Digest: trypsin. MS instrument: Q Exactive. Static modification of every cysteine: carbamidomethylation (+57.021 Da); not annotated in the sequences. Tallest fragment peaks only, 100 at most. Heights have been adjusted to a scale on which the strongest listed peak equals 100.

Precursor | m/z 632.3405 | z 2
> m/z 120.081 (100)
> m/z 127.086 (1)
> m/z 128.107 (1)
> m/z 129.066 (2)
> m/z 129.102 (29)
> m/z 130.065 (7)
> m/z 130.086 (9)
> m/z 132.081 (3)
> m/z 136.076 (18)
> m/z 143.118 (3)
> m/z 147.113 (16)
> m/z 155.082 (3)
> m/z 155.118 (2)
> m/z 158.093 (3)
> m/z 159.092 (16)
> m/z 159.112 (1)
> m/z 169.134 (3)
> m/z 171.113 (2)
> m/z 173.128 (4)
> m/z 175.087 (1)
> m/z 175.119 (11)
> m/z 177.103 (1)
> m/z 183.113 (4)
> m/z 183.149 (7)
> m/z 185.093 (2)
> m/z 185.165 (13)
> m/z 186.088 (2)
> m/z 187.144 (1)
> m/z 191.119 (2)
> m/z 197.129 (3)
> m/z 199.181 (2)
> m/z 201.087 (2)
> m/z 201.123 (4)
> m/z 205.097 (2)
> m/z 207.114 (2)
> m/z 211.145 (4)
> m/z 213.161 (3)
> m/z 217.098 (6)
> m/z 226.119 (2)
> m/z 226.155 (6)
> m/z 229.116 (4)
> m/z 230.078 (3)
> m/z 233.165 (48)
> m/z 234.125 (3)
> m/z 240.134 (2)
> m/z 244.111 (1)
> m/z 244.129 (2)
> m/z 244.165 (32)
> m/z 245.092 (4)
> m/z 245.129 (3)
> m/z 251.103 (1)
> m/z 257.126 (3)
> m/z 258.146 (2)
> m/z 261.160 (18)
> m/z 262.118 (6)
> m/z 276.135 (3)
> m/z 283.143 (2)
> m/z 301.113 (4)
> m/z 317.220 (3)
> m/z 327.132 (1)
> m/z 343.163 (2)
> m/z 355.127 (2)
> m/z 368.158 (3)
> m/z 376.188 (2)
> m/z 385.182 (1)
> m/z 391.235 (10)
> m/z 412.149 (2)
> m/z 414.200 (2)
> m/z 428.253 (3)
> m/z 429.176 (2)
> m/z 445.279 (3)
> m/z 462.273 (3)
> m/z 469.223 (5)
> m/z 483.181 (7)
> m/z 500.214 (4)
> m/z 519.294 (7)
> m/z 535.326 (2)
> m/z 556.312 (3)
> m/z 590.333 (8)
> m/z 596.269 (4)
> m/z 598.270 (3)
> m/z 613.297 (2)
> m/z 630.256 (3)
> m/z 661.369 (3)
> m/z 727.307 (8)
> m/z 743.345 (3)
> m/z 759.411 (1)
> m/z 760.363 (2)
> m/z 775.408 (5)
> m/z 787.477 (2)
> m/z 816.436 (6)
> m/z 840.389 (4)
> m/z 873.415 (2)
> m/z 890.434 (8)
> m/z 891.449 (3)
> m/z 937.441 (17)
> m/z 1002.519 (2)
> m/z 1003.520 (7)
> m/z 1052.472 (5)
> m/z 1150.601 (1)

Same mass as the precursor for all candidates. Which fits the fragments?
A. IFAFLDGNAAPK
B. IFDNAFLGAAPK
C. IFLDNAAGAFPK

Choice C (IFLDNAAGAFPK).

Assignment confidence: very strong
Ion assignments: imm(F) = 120.081 | internal AG = 129.066 | y1-H2O = 129.102 | y1-NH3 = 130.086 | y1 = 147.113 | internal NA-CO = 158.093 | internal NA = 186.088 | internal LD-CO = 201.123 | y2-H2O = 226.155 | internal LD = 229.116 | internal DN = 230.078 | a2 = 233.165 | y2 = 244.165 | internal FP = 245.129 | internal NAA = 257.126 | b2 = 261.160 | internal GAF = 276.135 | internal DNA = 301.113 | internal LDN = 343.163 | internal FLD = 376.188 | y3 = 391.235 | internal LDNA = 414.200 | y4 = 462.273 | y5 = 519.294 | y6 = 590.333 | y7 = 661.369 | y8 = 775.408 | y9-NH3 = 873.415 | y9 = 890.434 | b10-H2O = 1002.519 | y10 = 1003.520 | y11 = 1150.601